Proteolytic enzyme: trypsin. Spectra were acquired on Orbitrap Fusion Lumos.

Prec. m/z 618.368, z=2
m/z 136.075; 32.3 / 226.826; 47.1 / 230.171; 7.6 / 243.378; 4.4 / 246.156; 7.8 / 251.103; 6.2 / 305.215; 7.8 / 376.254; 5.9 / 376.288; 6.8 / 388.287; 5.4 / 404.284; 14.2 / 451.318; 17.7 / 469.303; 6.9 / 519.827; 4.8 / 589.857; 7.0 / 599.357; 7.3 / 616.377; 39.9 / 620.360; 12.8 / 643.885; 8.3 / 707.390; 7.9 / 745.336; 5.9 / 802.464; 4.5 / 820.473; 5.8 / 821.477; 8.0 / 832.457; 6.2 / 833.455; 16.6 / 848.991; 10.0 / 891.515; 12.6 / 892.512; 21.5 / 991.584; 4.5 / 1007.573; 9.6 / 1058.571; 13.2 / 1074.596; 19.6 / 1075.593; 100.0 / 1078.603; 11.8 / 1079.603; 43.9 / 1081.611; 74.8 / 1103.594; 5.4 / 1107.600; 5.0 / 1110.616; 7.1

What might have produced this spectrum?
1. [+304.2071]-VTDSLAVAR | 99%

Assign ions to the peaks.
246.156: y2+; 616.377: y6+; 832.457: y8+; 404.284: b1+; 620.360: b3+; 707.390: b4+; 820.473: b5+; 891.515: b6+; 599.357: y6-NH3+; 802.464: b5-H2O+; 376.288: a1+; 305.215: whole tag